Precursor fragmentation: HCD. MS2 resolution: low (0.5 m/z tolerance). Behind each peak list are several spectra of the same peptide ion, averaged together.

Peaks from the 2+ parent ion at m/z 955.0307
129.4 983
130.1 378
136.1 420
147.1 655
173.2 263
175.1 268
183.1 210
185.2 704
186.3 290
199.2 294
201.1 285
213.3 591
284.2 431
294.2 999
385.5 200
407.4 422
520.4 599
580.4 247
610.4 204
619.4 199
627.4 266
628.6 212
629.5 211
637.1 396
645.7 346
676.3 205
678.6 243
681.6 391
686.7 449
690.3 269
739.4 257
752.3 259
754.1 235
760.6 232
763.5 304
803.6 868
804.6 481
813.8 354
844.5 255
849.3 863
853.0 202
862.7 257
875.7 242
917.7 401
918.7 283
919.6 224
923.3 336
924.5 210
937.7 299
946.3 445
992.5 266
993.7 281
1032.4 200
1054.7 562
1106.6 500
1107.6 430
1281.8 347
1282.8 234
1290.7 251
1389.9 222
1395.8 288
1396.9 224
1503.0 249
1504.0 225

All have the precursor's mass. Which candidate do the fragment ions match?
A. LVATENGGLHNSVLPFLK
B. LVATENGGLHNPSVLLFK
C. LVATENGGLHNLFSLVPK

(B)
b and y ions matched in the spectrum: 17 for A, 23 for B and 16 for C.

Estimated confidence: 0.99
Annotation:
mz,ion
130.1,y1-NH3
147.1,y1
185.2,a2
213.3,b2
284.2,b3
294.2,y2
385.5,b4
407.4,y3
520.4,y4
610.4,b6-H2O
619.4,y5
754.1,y14-H2O++
803.6,y7
804.6,y7 M+1
813.8,y15++
849.3,y16++
917.7,y8
918.7,y8 M+1
946.3,prec-H2O++
992.5,b10
1054.7,y9
1106.6,b11
1107.6,b11 M+1
1281.8,y12
1282.8,y12 M+1
1290.7,b13
1389.9,b14
1395.8,y13
1396.9,y13 M+1